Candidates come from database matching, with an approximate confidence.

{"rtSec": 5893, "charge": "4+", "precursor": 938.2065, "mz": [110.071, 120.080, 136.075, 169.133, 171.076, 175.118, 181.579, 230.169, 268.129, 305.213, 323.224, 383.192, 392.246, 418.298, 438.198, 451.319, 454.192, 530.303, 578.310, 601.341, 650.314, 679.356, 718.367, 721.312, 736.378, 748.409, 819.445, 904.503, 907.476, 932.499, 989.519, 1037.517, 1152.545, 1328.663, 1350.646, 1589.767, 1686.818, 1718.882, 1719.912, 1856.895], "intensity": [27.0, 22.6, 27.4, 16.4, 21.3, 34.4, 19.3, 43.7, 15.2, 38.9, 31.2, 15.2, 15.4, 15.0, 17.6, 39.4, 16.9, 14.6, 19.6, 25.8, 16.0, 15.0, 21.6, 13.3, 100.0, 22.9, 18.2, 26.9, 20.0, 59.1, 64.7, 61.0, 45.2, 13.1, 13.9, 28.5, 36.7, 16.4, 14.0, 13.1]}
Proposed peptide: (tmtpro)-SGETGPVGP(ox)P(ox)GSP(ox)GPP(ox)GPP(ox)GPPGP(ox)GIDMSAFAGLGQR (15%) / (tmtpro)-SGETGPVGPP(ox)GSP(ox)GP(ox)P(ox)GPP(ox)GPPGP(ox)GIDMSAFAGLGQR (15%)
The peaks do not settle the modification site.
Neutral mass: 3748.797 Da
Fragment annotation (first sequence):
* 736.378 = b5+
* 989.519 = b8+
* 1037.517 = y10+
* 932.499 = b7+
* 1152.545 = y11+
* 305.213 = tag ion
* 1686.818 = y17+
* 175.118 = y1+
* 1589.767 = y16+
* 904.503 = a7+
* 601.341 = y6+
* 748.409 = y7+
* 120.080 = immonium F
* 171.076 = internal GP(ox)
* 578.310 = b3+
* 819.445 = y8+
* 438.198 = internal P(ox)GPP(ox)G
* 392.246 = b1+
* 383.192 = internal VGP(ox)P(ox)
* 268.129 = internal P(ox)GP
* 679.356 = b4+
* 530.303 = y5+
* 1856.895 = y19+

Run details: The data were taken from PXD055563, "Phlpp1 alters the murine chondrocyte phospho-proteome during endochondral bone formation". The sample analysed here came from Mus musculus. The sample: material: chondrocytes; extract: total protein (unenriched); fraction: 01. Protease: trypsin. Which instrument? Orbitrap Fusion Lumos.